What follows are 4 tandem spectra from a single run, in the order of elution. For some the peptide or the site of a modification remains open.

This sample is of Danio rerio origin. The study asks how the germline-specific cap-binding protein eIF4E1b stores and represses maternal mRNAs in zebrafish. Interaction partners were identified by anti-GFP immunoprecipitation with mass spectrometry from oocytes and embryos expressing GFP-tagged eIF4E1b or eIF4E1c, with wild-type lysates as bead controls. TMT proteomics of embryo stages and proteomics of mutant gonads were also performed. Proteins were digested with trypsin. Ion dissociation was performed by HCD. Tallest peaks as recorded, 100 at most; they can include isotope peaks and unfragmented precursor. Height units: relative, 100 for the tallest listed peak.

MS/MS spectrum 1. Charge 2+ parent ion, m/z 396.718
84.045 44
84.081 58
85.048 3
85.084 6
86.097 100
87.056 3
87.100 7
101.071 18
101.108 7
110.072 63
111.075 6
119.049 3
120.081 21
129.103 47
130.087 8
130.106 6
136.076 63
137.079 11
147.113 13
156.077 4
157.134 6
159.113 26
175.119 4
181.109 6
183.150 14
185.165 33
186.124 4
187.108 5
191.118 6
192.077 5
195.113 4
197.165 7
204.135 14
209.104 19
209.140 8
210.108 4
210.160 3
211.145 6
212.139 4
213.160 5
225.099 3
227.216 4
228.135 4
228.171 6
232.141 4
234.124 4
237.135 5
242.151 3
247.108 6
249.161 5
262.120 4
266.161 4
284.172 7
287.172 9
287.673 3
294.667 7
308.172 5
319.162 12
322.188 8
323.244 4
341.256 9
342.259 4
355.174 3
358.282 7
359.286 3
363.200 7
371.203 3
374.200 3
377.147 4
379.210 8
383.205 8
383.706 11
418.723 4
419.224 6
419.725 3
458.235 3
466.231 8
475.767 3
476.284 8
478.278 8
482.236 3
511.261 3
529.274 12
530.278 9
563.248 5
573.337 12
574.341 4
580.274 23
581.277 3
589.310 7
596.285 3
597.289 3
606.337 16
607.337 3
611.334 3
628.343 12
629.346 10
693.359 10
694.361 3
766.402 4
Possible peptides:
1. VINFDGK 98%
Assignments:
immonium K-NH3	84.081
immonium K-NH3 M+1	85.084
immonium L/I	86.097
immonium N	87.056
immonium L/I M+1	87.100
immonium K	101.108
immonium F	120.081
y1-H2O	129.103
y1-NH3	130.087
y1-H2O M+1	130.106
y1	147.113
a2	185.165
y2-H2O	186.124
y2-NH3	187.108
y2	204.135
b2	213.160
y3	319.162
internal NFD	377.147
y4	466.231
y5-NH3	563.248
y5	580.274
y5 M+1	581.277
y6	693.359
y6 M+1	694.361
Likely interfering peptide: KVIQYLAHVASSHK (4+, m/z 395.98): b2 228.171, y2 284.172, b3 341.256, y3 371.203, y4 458.235, y5 529.274, y6 628.343

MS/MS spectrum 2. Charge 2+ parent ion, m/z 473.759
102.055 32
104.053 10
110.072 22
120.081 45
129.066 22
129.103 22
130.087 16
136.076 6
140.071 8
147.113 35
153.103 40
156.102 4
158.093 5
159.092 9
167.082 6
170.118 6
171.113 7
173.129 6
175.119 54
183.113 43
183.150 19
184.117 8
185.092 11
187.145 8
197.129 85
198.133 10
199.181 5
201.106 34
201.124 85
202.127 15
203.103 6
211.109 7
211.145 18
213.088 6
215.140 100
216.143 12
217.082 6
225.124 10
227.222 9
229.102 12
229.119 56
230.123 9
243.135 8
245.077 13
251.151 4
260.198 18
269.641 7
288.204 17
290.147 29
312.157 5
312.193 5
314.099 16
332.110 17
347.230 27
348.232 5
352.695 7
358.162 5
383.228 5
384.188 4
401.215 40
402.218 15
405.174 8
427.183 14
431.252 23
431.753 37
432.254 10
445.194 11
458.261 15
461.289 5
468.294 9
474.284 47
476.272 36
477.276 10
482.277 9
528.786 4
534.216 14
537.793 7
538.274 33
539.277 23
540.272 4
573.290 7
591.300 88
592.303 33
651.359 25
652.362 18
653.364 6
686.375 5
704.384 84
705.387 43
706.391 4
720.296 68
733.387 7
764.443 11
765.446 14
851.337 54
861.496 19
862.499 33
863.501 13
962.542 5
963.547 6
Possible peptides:
1. EILDESLK 95%
Assignments:
a1	102.055
y1-H2O	129.103
y1-NH3	130.087
y1	147.113
a2	215.140
a2 M+1	216.143
b2-H2O	225.124
b2	243.135
y2	260.198
internal DES-H2O	314.099
internal DES	332.110
y3	347.230
y3 M+1	348.232
y6++	352.695
internal LDE	358.162
internal LDES	445.194
y4-H2O	458.261
y4	476.272
y4 M+1	477.276
y5-H2O	573.290
y5	591.300
y5 M+1	592.303
y6-H2O	686.375
y6	704.384
y6 M+1	705.387
y6 M+2	706.391
Likely interfering peptide: EVVETPLLHPER (3+, m/z 473.59): y1 175.119, b2 229.119, y3 401.215, y4 538.274, y5 651.359, y6 764.443, y7 861.496, y8 962.542

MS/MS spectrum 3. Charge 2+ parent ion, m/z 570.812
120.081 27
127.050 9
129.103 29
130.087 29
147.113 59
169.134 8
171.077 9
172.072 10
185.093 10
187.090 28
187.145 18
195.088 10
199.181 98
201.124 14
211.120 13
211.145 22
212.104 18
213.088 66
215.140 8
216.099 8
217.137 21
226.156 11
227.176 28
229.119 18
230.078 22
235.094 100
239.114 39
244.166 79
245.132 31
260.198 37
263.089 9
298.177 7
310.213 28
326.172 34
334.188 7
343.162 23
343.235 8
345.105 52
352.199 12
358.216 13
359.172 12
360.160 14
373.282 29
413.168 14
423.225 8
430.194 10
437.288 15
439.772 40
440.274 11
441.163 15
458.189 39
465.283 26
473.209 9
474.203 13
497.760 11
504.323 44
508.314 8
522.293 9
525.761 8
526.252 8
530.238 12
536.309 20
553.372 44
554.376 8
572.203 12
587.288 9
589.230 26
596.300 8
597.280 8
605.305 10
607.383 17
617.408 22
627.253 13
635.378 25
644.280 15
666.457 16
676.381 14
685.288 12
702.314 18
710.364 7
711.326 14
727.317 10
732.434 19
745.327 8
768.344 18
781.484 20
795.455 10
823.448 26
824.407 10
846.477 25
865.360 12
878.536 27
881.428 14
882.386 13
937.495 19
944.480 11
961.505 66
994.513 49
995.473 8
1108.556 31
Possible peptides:
1. C[+45.9877]LPDIPLVPK 90%
Assignments:
y1-H2O	129.103
y1-NH3	130.087
y1	147.113
y2-H2O	226.156
a2	235.094
y2	244.166
b2	263.089
internal PLV	310.213
internal LPD	326.172
y3	343.235
internal PDIP	423.225
y8++	439.772
y8++ M+1	440.274
internal PDIPL	536.309
y5	553.372
y5 M+1	554.376
internal PDIPLV	635.378
y6	666.457
y7	781.484
y8	878.536
b9	994.513
Likely interfering peptide: IITHPNFNGNTLDNDIMLIK (4+, m/z 571.55): b2 227.176, y2 260.198, y3 373.282, b4 465.283, y4 504.323, y5 617.408, b6 676.381, y6 732.434, b7 823.448, y7 846.477, b8 937.495, y8 961.505, b10 1108.556

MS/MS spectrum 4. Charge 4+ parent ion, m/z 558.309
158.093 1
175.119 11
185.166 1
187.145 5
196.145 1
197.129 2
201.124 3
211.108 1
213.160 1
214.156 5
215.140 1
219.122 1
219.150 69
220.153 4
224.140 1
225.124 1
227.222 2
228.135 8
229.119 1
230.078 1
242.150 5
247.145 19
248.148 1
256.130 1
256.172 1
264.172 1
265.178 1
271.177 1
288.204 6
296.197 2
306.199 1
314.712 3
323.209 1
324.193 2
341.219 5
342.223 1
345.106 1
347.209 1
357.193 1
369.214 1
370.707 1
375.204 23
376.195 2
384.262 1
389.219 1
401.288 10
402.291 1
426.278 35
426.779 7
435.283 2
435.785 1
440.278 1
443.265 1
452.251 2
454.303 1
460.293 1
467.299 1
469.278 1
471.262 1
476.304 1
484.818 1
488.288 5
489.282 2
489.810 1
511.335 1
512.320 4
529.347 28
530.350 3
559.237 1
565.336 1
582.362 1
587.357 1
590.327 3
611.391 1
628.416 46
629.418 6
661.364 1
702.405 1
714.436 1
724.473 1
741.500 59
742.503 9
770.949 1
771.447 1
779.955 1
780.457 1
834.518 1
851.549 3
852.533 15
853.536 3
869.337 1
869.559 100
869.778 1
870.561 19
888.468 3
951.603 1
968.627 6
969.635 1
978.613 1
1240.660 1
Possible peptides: no confident match
A peptide near this m/z would explain some peaks: FVQLVQLLR (2+, m/z 558.35): y1 175.119, b2 247.145, y2 288.204, b3 375.204, y3 401.288, b4 488.288, y4 529.347, b5 587.357, y5 628.416, y6 741.500, y7 869.559, y8 968.627